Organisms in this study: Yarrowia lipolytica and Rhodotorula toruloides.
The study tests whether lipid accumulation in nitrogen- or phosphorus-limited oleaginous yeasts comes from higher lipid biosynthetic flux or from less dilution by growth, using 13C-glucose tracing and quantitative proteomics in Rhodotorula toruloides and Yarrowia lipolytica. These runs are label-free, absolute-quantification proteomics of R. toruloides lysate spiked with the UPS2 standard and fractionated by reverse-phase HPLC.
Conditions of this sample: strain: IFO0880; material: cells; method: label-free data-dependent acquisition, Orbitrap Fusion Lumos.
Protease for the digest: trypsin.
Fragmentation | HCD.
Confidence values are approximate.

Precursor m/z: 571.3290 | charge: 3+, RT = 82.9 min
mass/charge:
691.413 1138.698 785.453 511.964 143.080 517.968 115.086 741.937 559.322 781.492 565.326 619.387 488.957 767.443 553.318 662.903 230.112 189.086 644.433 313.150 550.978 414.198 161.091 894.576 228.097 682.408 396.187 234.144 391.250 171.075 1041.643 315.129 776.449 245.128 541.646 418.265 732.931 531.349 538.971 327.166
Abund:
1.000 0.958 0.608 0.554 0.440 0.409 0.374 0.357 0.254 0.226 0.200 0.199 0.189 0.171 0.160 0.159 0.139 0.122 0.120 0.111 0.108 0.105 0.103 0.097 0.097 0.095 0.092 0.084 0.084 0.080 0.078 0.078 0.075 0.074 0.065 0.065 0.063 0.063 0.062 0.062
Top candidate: AASTGSVPFIHLILASK, very strong
PTMs: none
Chemical formula: C79H130N20O22
Monoisotopic mass: 1710.9669 Da
Share of listed intensity explained: 71%
Residues the ladder does not order: L14-A15, S16-K17
Peak labels:
115.086	a2
143.080	b2
161.091	internal ST-28
171.075	internal ST-18
189.086	internal ST
230.112	b3
234.144	y2
245.128	internal PF
313.150	b4-18
391.250	y7^2
418.265	y4
531.349	y5
565.326	p-18^3
619.387	y11^2
644.433	y6
662.903	y12^2
682.408	y13-18^2
691.413	y13^2
732.931	y14-18^2
741.937	y14^2
776.449	y15-18^2
781.492	y7
785.453	y15^2
894.576	y8
1041.643	y9
1138.698	y10